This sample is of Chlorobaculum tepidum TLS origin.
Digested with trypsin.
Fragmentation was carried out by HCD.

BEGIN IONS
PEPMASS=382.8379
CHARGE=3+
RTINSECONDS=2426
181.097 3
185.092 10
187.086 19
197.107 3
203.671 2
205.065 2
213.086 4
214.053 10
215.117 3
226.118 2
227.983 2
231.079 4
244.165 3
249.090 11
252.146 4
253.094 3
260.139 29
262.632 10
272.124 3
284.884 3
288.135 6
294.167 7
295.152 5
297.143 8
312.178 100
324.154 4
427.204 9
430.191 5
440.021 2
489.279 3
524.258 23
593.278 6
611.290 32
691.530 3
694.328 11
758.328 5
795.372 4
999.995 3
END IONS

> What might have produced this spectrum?
TWTM[+15.9949]SPDHR
Probability: 99%

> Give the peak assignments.
int. SP 185.09, int. PD 213.09, int. TM[+15.9949]-H2O 231.08, int. TM[+15.9949] 249.09, int. DH 253.09, a2 260.14, y4++ 262.63, b2 288.14, y2-H2O 294.17, y2-NH3 295.15, y5-H2O++ 297.14, y2 312.18, y3 427.20, y7++ 430.19, y4 524.26, y5-H2O 593.28, y5 611.29, y6-CH4SO 694.33, y6 758.33, y7-CH4SO 795.37

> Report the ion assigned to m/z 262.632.
Peak m/z 262.632 -> y4++: the last 4 residues (PDHR), charge 2+.

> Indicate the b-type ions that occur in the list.
b2.